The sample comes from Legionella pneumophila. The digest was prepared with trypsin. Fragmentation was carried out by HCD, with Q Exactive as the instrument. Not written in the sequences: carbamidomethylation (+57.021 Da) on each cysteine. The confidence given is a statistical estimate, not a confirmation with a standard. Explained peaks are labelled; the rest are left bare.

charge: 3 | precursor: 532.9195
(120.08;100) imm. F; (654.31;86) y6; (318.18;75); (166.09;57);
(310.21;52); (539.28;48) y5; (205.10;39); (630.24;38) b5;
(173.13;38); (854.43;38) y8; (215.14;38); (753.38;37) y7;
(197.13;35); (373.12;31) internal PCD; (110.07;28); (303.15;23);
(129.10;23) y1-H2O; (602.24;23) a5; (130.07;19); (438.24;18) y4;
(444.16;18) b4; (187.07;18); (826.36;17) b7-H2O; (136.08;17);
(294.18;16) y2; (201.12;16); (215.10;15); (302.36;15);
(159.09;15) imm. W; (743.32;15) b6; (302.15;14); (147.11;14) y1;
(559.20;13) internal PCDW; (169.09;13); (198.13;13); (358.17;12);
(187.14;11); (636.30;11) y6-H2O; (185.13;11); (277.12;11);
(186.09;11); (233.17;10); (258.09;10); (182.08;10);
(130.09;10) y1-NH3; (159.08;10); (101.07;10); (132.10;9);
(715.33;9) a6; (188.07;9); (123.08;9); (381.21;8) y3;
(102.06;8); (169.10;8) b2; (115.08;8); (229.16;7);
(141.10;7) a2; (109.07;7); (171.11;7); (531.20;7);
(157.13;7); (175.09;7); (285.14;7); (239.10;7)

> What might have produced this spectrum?
1) APCDWITVDTGSFK (0.99)

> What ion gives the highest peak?
For m/z 120.08, the assignment is imm. F: the immonium ion of phenylalanine.

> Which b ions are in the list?
b2, b4, b5 and b6.

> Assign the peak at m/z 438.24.
The ion y4 gives the peak at m/z 438.24; it corresponds to the last 4 residues (GSFK), charge 1+.

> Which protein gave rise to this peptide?
Small ribosomal subunit protein uS4 (rpsD, Q5ZYL9), residues 166 to 179.